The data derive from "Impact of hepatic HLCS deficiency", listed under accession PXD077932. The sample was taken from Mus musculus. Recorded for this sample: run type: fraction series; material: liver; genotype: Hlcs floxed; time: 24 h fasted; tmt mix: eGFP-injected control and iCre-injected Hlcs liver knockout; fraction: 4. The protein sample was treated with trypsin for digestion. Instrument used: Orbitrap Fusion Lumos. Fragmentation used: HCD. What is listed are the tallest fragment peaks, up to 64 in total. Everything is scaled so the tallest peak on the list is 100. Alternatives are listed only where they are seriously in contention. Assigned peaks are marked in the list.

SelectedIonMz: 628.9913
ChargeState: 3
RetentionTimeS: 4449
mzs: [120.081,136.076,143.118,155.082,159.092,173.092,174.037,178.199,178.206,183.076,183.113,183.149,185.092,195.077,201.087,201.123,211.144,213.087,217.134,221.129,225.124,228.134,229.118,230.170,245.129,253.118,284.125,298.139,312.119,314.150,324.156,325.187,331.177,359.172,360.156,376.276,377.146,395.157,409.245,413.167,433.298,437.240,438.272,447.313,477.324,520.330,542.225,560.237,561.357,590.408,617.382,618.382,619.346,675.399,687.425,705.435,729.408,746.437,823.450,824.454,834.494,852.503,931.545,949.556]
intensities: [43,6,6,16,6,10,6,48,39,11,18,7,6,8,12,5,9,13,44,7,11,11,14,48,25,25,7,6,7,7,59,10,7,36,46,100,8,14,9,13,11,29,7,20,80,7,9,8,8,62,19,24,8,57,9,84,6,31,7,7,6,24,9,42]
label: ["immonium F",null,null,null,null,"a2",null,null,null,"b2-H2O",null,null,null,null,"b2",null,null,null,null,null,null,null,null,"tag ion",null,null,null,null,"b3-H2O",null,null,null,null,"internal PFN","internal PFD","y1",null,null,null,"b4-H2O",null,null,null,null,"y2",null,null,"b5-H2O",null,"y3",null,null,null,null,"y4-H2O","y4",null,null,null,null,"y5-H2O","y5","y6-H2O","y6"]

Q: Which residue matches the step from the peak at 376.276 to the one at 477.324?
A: The gap amounts to 101.048; the matching residue is threonine (T) at residue mass 101.048.

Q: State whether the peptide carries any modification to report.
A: Yes, namely a TMT 6/10/11-plex tag on K14.

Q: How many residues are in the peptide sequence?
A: 14 residues.

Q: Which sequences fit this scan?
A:
#1 EAETFPFNPFDLTK[TMT6plex]: 99%